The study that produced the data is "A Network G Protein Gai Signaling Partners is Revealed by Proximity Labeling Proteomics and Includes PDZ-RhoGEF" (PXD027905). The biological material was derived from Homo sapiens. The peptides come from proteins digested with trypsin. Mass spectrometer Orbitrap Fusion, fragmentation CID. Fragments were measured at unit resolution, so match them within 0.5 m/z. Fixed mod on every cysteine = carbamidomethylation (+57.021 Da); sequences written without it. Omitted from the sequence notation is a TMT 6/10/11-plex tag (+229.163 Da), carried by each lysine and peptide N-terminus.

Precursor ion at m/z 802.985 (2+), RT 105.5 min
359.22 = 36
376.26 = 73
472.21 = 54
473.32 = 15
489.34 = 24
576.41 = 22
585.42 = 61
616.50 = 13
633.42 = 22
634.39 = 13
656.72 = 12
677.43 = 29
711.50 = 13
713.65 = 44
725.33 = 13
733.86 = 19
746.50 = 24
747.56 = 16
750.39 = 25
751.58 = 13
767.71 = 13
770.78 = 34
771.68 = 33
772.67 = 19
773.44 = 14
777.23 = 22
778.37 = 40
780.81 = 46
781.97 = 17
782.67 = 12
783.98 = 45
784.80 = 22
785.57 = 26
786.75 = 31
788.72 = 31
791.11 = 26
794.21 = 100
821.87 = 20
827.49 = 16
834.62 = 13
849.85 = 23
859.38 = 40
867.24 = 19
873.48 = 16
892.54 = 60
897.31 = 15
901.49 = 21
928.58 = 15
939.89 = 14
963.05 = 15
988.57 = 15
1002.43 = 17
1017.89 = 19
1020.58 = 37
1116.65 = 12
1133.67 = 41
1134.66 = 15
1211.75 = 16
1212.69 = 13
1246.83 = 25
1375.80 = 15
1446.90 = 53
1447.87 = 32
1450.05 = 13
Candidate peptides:
1. EILQNTTSLK	firm
Molecular formula: C65[13C]8H127N15[15N]2O22
Backbone bonds with an ion: 9 of 9
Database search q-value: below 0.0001
Protein's organism: Homo sapiens
Observed mass: 1603.955 Da
Order not fixed by the main ion series: none
Fragment assignments:
359.22 = 36 b1
376.26 = 73 y1
472.21 = 54 b2
473.32 = 15 b2 13C
489.34 = 24 y2
576.41 = 22 y3
585.42 = 61 b3
616.50 = 13 ?
633.42 = 22 ?
634.39 = 13 ?
656.72 = 12 ?
677.43 = 29 y4
711.50 = 13 ?
713.65 = 44 ?
725.33 = 13 ?
733.86 = 19 ?
746.50 = 24 ?
747.56 = 16 ?
750.39 = 25 ?
751.58 = 13 ?
767.71 = 13 ?
770.78 = 34 ?
771.68 = 33 ?
772.67 = 19 ?
773.44 = 14 ?
777.23 = 22 ?
778.37 = 40 y5
780.81 = 46 ?
781.97 = 17 ?
782.67 = 12 ?
783.98 = 45 ?
784.80 = 22 ?
785.57 = 26 ?
786.75 = 31 ?
788.72 = 31 ?
791.11 = 26 ?
794.21 = 100 parent-H2O^2
821.87 = 20 ?
827.49 = 16 b5
834.62 = 13 ?
849.85 = 23 ?
859.38 = 40 ?
867.24 = 19 ?
873.48 = 16 ?
892.54 = 60 y6
897.31 = 15 ?
901.49 = 21 ?
928.58 = 15 b6
939.89 = 14 ?
963.05 = 15 ?
988.57 = 15 ?
1002.43 = 17 ?
1017.89 = 19 ?
1020.58 = 37 y7
1116.65 = 12 b8
1133.67 = 41 y8
1134.66 = 15 y8 13C
1211.75 = 16 b9-H2O
1212.69 = 13 ?
1246.83 = 25 y9
1375.80 = 15 ?
1446.90 = 53 ?
1447.87 = 32 ?
1450.05 = 13 ?